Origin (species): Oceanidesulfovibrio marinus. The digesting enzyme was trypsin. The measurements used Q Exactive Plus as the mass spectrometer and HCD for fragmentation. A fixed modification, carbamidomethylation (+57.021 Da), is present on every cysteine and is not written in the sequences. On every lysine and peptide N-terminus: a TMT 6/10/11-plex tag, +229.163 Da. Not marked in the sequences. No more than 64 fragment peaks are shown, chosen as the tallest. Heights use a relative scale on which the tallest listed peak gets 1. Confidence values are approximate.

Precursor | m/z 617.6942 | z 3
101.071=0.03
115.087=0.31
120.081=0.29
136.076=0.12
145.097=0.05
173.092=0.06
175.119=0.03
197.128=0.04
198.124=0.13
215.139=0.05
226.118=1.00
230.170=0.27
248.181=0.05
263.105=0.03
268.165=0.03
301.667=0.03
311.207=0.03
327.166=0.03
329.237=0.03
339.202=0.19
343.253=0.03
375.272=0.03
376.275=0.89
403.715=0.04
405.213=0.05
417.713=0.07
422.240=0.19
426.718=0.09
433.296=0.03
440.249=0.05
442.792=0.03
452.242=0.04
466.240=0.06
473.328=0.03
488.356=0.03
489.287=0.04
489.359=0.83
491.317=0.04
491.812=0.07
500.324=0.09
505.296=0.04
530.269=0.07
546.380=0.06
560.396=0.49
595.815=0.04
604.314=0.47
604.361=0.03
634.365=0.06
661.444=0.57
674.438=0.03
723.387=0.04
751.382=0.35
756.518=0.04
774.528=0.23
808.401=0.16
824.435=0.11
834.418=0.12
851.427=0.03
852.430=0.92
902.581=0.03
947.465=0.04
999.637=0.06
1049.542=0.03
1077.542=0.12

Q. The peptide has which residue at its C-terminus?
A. The residue is lysine (K).

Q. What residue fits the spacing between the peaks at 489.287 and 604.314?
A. Observed difference: 115.027. Matching residue: aspartate (D). Residue mass: 115.027.

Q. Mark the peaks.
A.
- 376.275: y1 +K
- 489.359: y2 +L
- 560.396: y3 +A
- 661.444: y4 +T
- 774.528: y5 +L
- 902.581: y6 +Q
- 999.637: y7 +P
- 500.324: y7^2+
- 489.287: b3 +GTT
- 604.314: b4 +D
- 751.382: b5 +F
- 852.430: b6 +T
- 1077.542: b8 +PQ
- 756.518: y5-H2O
- 442.792: y6-H2O^2+
- 491.317: y7-H2O^2+
- 491.812: y7-NH3^2+
- 834.418: b6-H2O
- 723.387: a5
- 824.435: a6
- 1049.542: a8
- 145.097: int(TA-CO)
- 173.092: int(TA)
- 197.128: int(LT-H2O)
- 198.124: int(PQ-CO)
- 215.139: int(LT)
- 226.118: int(PQ)
- 263.105: int(DF)
- 327.166: int(TPQ)
- 339.202: int(PQL)
- 440.249: int(TPQL)
- 101.071: imm Q
- 120.081: imm F
- 230.170: cleaved tag

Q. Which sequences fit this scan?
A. GTTDFTPQLTALK
Probability correct: 0.99

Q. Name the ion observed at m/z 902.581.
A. Peak m/z 902.581 -> y6: the last 6 residues (QLTALK), charge 1+.

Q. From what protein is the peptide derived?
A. Branched-chain amino acid ABC transporter substrate-binding protein (E8L03_05720, A0ABX6NFS6), residues 208 to 220 (not unique: other genes encoding it, 1).